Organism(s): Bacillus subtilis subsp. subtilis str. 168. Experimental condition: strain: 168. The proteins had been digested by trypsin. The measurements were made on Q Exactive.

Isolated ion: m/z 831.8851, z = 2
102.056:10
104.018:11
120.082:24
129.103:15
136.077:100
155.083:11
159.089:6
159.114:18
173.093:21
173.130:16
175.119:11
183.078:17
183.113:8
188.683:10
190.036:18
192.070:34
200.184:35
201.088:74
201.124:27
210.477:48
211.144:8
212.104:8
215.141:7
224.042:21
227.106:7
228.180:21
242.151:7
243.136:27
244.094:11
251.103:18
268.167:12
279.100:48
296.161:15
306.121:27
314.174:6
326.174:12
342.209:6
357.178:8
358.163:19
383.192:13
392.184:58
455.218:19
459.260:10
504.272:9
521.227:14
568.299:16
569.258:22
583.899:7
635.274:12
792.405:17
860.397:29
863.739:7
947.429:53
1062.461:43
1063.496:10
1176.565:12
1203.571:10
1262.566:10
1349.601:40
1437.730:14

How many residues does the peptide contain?
It contains 14 residues.

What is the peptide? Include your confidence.
EAISSIDSPYRDFY (almost certain, 99%)

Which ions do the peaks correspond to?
{"860.40": "y6", "947.43": "y7", "1062.46": "y8", "1262.57": "y10", "1349.60": "y11", "201.09": "b2", "314.17": "b3", "1063.50": "b10", "183.08": "b2-H2O", "296.16": "b3-H2O", "383.19": "b4-H2O", "102.06": "a1", "173.09": "a2", "120.08": "F immonium", "136.08": "Y immonium"}